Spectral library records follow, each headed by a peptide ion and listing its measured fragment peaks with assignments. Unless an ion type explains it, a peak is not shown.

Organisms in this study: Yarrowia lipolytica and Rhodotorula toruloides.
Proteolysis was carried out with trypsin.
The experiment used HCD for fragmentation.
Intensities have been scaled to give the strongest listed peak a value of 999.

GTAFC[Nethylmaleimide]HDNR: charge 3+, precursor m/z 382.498
110.071 = 667 (imm H); 112.087 = 58 (imm R-NH3);
120.080 = 728 (imm F); 131.081 = 435 (a2);
141.066 = 184 (b2-H2O); 159.076 = 225 (b2);
175.119 = 170 (y1); 191.118 = 646 (internal-AF-CO);
212.103 = 86 (b3-H2O); 219.113 = 102 (internal-AF);
253.094 = 139 (internal-HD); 271.128 = 491 (y4 2+);
272.135 = 127 (y2-NH3); 289.162 = 999 (y2);
366.122 = 146 (internal-C[Nethylmaleimide]H); 376.495 = 224 (precursor-H2O 3+);
376.642 = 202 (y5-NH3 2+); 385.156 = 969 (y5 2+);
404.189 = 466 (y3); 458.691 = 779 (y6 2+);
481.150 = 105 (internal-C[Nethylmaleimide]HD); 485.699 = 41 (y7-NH3 2+);
494.210 = 605 (y7 2+); 524.219 = 42 (y4-NH3);
541.249 = 708 (y4); 628.216 = 67 (internal-FC[Nethylmaleimide]HD);
752.274 = 70 (y5-NH3); 769.305 = 969 (y5);
916.372 = 119 (y6)
Estimated confidence: secure